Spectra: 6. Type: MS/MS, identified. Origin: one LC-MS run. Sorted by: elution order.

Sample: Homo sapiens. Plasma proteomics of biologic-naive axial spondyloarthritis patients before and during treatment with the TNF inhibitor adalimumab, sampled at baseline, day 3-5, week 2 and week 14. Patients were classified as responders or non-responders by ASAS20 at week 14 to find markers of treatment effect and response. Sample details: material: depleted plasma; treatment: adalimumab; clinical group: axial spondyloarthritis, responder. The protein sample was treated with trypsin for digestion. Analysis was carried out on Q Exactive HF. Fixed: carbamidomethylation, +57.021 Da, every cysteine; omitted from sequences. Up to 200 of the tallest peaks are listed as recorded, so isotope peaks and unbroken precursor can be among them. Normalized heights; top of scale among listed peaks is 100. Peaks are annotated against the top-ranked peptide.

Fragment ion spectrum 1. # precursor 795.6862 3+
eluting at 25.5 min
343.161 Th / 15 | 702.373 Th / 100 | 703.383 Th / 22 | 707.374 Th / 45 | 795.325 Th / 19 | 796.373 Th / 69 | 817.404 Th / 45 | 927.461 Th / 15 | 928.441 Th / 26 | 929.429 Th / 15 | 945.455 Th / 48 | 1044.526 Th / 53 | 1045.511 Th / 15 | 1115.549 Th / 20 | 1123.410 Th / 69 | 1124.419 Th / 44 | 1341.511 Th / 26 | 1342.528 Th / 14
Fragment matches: 702.37 = y6 | 817.40 = y7 +D | 945.46 = y8 +Q | 1044.53 = y9 +V | 1115.55 = y10 +A | 1123.41 = b12 | 1341.51 = b14 +FA | 927.46 = y8-H2O | 928.44 = y8-NH3 | 343.16 = int VQD | 703.38 = y6 iso1 | 1124.42 = b12 iso1
First choice: GMDSCKGDSGGAFAVQDPNDKTK
Match probability: 90%

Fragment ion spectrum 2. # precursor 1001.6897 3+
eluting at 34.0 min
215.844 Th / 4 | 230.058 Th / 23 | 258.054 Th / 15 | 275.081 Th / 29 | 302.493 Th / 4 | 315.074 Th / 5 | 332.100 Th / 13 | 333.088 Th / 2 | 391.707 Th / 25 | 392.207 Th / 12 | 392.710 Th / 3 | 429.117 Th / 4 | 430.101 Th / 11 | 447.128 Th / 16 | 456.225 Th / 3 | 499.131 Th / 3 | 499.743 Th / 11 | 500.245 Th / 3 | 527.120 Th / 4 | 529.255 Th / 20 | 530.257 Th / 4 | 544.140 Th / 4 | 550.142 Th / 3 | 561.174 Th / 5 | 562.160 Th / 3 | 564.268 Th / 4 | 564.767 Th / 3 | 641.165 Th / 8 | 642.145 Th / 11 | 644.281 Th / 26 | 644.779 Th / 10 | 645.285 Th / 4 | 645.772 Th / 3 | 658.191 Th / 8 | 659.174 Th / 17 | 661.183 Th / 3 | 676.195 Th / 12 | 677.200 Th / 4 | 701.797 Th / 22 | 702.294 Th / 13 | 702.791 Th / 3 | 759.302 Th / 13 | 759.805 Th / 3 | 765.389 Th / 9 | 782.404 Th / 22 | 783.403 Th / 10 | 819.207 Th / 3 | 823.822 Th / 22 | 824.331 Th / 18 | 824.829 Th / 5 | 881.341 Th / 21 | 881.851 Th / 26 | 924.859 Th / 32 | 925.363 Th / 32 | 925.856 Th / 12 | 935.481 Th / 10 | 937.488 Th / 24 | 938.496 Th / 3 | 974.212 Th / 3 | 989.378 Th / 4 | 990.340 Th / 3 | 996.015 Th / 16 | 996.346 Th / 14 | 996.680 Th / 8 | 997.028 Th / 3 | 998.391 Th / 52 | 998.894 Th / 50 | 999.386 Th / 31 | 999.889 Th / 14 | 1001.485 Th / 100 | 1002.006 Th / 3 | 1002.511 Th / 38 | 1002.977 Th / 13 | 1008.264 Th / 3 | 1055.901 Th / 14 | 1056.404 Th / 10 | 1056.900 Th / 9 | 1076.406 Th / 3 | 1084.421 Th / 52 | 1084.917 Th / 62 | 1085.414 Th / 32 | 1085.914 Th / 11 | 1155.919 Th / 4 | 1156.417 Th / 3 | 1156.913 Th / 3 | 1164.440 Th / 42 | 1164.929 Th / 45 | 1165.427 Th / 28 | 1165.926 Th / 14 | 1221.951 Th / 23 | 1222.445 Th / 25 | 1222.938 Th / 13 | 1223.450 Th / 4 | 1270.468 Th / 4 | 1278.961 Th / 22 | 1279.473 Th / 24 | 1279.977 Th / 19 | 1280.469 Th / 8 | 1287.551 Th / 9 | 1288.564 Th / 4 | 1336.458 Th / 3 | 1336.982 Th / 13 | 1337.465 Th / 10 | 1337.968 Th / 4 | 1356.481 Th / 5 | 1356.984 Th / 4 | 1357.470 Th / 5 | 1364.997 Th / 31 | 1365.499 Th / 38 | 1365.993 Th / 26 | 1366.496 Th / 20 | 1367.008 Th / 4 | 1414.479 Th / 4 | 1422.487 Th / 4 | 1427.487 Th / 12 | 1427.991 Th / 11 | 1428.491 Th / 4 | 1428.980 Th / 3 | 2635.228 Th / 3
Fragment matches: 529.26 = y4 | 782.40 = y6 +PR | 391.71 = y6(2+) | 456.23 = y7(2+) +E | 499.74 = y8(2+) +S | 564.27 = y9(2+) +E | 1287.55 = y10 +C | 644.28 = y10(2+) | 701.80 = y11(2+) +D | 759.30 = y12(2+) +D | 823.82 = y13(2+) +E | 881.34 = y14(2+) +D | 924.86 = y15(2+) +S | 998.39 = y16(2+) +F | 1055.90 = y17(2+) +D | 1084.42 = y18(2+) +G | 1164.44 = y19(2+) +C | 1221.95 = y20(2+) +D | 1278.96 = y21(2+) +N | 1336.46 = y22(2+) +D | 1365.00 = y23(2+) +G | 275.08 = b2 +CN | 332.10 = b3 +G | 447.13 = b4 +D | 561.17 = b5 +N | 676.20 = b6 +D | 1008.26 = b9 +CGD | 765.39 = y6-NH3 | 989.38 = y16-H2O(2+) | 1155.92 = y19-NH3(2+) | 1270.47 = y21-NH3(2+) | 1356.48 = y23-NH3(2+) | 258.05 = b2-NH3 | 315.07 = b3-NH3 | 429.12 = b4-H2O | 430.10 = b4-NH3 | 544.14 = b5-NH3 | 658.19 = b6-H2O | 659.17 = b6-NH3 | 819.21 = b7-NH3 | 996.02 = p-NH3(3+) | 333.09 = int DCG | 392.21 = y6(2+) iso1 | 392.71 = y6(2+) iso2 | 500.25 = y8(2+) iso1 | 530.26 = y4 iso1 | 564.77 = y9(2+) iso1 | 644.78 = y10(2+) iso1 | 645.29 = y10(2+) iso2 | 677.20 = b6 iso1 | 702.29 = y11(2+) iso1 | 702.79 = y11(2+) iso2 | 759.81 = y12(2+) iso1 | 783.40 = y6 iso1 | 824.33 = y13(2+) iso1 | 824.83 = y13(2+) iso2 | 925.36 = y15(2+) iso1 | 996.35 = p-NH3(3+) iso1 | 996.68 = p-NH3(3+) iso2 | 998.89 = y16(2+) iso1 | 1056.40 = y17(2+) iso1 | 1056.90 = y17(2+) iso2 | 1084.92 = y18(2+) iso1 | 1085.41 = y18(2+) iso2 | 1085.91 = y18(2+) iso3 | 1156.42 = y19-NH3(2+) iso1 | 1156.91 = y19-NH3(2+) iso2 | 1222.45 = y20(2+) iso1 | 1222.94 = y20(2+) iso2 | 1223.45 = y20(2+) iso3 | 1279.47 = y21(2+) iso1 | 1279.98 = y21(2+) iso2 | 1280.47 = y21(2+) iso3 | 1288.56 = y10 iso1 | 1356.98 = y23-NH3(2+) iso1 | 1365.50 = y23(2+) iso1 | 1365.99 = y23(2+) iso2 | 1366.50 = y23(2+) iso3
First choice: CNGDNDCGDFSDEDDCESEPRPPCR
Match probability: 99%

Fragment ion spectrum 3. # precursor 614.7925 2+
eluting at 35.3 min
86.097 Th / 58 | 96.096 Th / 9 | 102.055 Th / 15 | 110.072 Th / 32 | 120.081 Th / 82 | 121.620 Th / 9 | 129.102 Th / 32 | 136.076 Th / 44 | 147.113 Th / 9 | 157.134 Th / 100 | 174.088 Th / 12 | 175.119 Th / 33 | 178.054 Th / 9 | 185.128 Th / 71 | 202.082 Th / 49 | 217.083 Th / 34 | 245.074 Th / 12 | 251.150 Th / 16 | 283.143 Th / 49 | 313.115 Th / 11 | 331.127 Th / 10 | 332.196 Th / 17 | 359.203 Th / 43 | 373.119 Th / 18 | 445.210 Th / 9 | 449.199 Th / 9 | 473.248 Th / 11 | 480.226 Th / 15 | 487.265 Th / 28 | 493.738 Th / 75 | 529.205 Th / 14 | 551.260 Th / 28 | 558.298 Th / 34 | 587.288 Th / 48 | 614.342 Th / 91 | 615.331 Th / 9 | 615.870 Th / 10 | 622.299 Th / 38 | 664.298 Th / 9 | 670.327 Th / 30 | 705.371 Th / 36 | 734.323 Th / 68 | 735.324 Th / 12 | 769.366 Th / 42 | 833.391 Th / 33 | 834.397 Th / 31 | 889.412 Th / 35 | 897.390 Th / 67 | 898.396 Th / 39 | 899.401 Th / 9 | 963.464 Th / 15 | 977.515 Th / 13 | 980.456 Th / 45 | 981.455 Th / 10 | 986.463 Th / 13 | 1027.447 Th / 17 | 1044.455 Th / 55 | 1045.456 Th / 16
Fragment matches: 175.12 = y1 +R | 359.20 = y3 +PS | 473.25 = y4 +N | 587.29 = y5 +N | 734.32 = y6 +M(+15.99) | 897.39 = y7 +Y | 449.20 = y7(2+) | 1044.46 = y8 +F | 185.13 = b2 +AI | 332.20 = b3 +F | 670.33 = y6-CH4SO | 833.39 = y7-CH4SO | 980.46 = y8-CH4SO | 157.13 = a2 | 86.10 = L/I immonium | 120.08 = F immonium | 136.08 = Y immonium | 735.32 = y6 iso1 | 834.40 = y7-CH4SO iso1 | 898.40 = y7 iso1 | 899.40 = y7 iso2 | 981.46 = y8-CH4SO iso1 | 1045.46 = y8 iso1
First choice: AIFYM(+15.99)NNPSR
Match probability: 99%

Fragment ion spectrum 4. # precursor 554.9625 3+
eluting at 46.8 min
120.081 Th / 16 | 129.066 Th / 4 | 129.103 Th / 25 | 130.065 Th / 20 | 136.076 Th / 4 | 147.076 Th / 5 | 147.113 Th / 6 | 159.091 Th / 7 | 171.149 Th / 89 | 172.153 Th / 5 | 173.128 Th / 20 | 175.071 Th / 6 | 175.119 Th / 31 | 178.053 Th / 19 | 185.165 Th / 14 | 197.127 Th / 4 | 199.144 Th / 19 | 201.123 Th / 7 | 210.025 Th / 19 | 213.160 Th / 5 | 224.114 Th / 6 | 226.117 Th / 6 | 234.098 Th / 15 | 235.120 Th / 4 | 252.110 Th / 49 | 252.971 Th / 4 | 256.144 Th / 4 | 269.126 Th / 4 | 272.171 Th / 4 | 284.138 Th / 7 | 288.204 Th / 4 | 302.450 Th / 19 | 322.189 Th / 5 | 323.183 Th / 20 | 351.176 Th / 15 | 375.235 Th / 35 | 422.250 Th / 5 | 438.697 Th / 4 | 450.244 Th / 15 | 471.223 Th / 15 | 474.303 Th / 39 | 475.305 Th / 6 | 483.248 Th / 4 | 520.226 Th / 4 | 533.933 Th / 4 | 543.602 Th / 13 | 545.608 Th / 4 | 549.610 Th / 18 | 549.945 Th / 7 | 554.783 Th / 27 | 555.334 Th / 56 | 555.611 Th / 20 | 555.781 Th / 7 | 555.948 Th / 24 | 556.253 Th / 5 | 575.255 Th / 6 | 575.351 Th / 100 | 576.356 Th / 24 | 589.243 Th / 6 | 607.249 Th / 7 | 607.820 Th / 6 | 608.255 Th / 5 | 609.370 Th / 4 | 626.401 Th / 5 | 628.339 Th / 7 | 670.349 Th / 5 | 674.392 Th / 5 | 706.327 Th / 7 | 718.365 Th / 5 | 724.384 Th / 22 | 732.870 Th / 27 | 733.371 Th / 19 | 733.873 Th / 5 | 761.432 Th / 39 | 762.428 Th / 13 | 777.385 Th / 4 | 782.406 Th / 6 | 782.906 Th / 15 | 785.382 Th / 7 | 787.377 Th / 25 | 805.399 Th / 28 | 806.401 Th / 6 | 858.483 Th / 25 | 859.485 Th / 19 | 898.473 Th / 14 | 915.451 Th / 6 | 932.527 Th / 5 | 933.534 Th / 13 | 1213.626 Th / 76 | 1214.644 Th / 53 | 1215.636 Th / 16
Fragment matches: 175.12 = y1 +R | 288.20 = y2 +L | 375.24 = y3 +S | 474.30 = y4 +V | 575.35 = y5 +T | 761.43 = y6 +W | 858.48 = y7 +P | 1213.63 = y11 | 732.87 = y14(2+) +GGH | 782.41 = y15(2+) +V | 199.14 = b2 +VV | 450.24 = b5 +GGH | 718.37 = b8 +PGN | 805.40 = b9 +S | 351.18 = b8-NH3(2+) | 787.38 = b9-H2O | 171.15 = a2 | 422.25 = a5 | 173.13 = int TV-CO | 201.12 = int TV | 235.12 = int HP | 252.11 = int GGH | 256.14 = int PW-CO | 269.13 = int PGN | 284.14 = int PW | 159.09 = W immonium | 172.15 = a2 iso1 | 475.31 = y4 iso1 | 576.36 = y5 iso1 | 733.37 = y14(2+) iso1 | 733.87 = y14(2+) iso2 | 762.43 = y6 iso1 | 806.40 = b9 iso1 | 859.49 = y7 iso1
First choice: VVGGHPGNSPWTVSLR
Match probability: 99%

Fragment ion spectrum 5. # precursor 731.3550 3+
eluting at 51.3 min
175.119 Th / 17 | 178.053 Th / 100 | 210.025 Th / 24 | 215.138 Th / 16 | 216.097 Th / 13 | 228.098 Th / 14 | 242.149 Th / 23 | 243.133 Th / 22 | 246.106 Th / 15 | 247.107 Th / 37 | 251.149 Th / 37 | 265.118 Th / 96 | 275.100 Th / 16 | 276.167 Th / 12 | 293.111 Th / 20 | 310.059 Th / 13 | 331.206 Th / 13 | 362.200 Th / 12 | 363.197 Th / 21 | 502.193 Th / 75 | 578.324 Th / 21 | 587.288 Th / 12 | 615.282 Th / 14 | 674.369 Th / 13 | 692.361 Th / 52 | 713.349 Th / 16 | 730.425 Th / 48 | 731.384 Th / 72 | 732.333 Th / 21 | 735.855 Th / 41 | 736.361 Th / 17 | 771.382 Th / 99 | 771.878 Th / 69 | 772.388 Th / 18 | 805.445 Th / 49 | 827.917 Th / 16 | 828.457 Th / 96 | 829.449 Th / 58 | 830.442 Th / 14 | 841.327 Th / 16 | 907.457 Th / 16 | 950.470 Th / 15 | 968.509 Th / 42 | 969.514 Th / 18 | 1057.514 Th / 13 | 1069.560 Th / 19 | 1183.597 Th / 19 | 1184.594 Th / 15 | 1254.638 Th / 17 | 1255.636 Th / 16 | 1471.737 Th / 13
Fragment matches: 175.12 = y1 +R | 276.17 = y2 +T | 363.20 = y3 +S | 578.32 = y5 +SK | 692.36 = y6 +N | 805.45 = y7 +L | 968.51 = y8 +Y | 1069.56 = y9 +T | 1183.60 = y10 +N | 1254.64 = y11 +A | 735.86 = y13(2+) +SE | 771.38 = y14(2+) +A | 827.92 = y15(2+) +I | 950.47 = y18(2+) +SGT | 293.11 = b2 +EY | 275.10 = b2-H2O | 265.12 = a2 | 215.14 = int TI | 216.10 = int NT | 228.10 = int SGT-H2O | 246.11 = int SGT | 736.36 = y13(2+) iso1 | 771.88 = y14(2+) iso1 | 969.51 = y8 iso1 | 1184.59 = y10 iso1 | 1255.64 = y11 iso1
First choice: EYSGTIASEANTYLNSKSTR
Match probability: 99%

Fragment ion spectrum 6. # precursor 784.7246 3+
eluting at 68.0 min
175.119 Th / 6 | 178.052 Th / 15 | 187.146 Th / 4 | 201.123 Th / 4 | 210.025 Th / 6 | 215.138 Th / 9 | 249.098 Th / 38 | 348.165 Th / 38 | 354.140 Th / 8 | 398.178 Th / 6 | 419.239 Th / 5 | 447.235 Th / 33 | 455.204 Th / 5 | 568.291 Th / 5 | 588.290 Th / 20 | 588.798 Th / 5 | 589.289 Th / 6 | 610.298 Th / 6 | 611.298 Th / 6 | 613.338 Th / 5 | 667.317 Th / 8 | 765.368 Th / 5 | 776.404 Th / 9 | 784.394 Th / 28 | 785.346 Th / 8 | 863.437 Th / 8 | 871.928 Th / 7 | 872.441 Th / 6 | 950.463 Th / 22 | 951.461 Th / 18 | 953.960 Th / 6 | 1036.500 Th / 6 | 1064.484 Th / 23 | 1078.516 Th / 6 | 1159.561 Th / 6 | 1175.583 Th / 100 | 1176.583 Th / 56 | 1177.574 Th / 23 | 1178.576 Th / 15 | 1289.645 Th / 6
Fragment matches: 175.12 = y1 +R | 613.34 = y5 | 776.40 = y6 +Y | 863.44 = y7 +S | 1078.52 = y9 +QS | 1175.58 = y10 +P | 588.29 = y10(2+) | 871.93 = y15(2+) | 249.10 = b2 +(-17.03)-QH | 348.17 = b3 +V | 447.24 = b4 +V | 610.30 = b5 +Y | 667.32 = b6 +G | 950.46 = b8 +PW | 1064.48 = b9 +N | 1159.56 = b10-H2O | 419.24 = a4 | 1036.50 = a9 | 1176.58 = p(2+) | 187.15 = int LT-CO | 215.14 = int LT | 455.20 = int GPWN | 951.46 = b8 iso1
First choice: (-17.03)-QHVVYGPWNLPQSSYSHLTR
Match probability: 99%